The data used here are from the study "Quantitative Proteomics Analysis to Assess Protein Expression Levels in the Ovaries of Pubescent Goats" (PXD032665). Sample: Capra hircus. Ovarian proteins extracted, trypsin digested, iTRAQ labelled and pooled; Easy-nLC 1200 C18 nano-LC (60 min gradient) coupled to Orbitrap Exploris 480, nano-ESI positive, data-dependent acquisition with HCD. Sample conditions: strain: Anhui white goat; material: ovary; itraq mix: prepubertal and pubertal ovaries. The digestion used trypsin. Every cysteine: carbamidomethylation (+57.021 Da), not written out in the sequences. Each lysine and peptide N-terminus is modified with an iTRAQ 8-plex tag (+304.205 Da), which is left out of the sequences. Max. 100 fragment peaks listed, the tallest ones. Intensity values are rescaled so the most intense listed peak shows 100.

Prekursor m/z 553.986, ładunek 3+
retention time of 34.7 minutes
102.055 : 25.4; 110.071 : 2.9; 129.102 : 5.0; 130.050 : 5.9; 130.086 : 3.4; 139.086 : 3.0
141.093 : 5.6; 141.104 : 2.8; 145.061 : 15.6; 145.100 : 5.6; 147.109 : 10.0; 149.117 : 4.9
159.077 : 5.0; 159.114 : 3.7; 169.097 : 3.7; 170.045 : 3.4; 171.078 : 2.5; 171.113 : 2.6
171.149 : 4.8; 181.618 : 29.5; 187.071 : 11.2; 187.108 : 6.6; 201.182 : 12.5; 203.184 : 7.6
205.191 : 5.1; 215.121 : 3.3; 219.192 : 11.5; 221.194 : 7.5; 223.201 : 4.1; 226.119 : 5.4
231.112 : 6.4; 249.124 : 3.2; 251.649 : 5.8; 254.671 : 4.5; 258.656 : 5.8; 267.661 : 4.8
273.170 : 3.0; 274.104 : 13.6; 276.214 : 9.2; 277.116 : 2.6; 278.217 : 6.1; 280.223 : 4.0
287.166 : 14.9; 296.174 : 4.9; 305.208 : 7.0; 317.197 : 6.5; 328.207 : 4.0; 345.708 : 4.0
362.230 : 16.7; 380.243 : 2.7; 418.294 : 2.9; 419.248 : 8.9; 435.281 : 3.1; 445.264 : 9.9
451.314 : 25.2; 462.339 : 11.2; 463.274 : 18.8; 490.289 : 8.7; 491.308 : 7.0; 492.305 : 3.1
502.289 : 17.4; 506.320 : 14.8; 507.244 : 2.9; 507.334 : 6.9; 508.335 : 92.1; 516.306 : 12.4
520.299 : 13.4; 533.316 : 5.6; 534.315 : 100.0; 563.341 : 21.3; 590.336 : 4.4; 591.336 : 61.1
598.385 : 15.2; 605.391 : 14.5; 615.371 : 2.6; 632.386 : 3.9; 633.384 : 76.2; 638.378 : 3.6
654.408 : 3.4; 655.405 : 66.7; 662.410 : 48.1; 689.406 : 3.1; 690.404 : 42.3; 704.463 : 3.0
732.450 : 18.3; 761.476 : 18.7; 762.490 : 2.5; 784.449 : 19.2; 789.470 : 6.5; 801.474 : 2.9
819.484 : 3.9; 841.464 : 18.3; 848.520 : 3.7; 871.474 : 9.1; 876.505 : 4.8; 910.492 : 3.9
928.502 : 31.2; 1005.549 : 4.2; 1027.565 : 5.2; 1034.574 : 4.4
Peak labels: no assignments
First choice: not identified
Precursor neutral mass: 1658.936 Da